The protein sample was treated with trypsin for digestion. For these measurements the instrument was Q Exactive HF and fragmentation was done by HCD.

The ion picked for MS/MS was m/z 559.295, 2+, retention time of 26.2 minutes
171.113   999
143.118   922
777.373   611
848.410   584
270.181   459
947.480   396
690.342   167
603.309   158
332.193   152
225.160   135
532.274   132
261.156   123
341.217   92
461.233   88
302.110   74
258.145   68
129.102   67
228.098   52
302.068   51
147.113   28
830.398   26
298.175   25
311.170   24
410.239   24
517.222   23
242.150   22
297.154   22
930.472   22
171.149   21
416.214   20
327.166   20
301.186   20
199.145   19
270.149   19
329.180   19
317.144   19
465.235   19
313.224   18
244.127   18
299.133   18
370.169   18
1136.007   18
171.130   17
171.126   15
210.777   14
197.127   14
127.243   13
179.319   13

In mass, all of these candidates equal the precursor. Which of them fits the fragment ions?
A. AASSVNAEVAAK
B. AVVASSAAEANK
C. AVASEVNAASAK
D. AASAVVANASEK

B, i.e. AVVASSAAEANK. For the b and y ions, the match counts are 3 for A, 13 for B, 5 for C and 1 for D.

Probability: 0.99
Ion assignments: y1 147.113, y2 261.156, y3 332.193, y4 461.233, y5 532.274, y6 603.309, y7 690.342, y8 777.373, y9 848.410, y10 947.480, b2 171.113, b3 270.181, b4 341.217, y1-H2O 129.102, y2-NH3 244.127, y9-H2O 830.398, y10-H2O^2+ 465.235, b5-H2O 410.239, a2 143.118, a4 313.224, internal VV-CO 171.149, internal VV 199.145, internal VAS 258.145, internal ASSA 317.144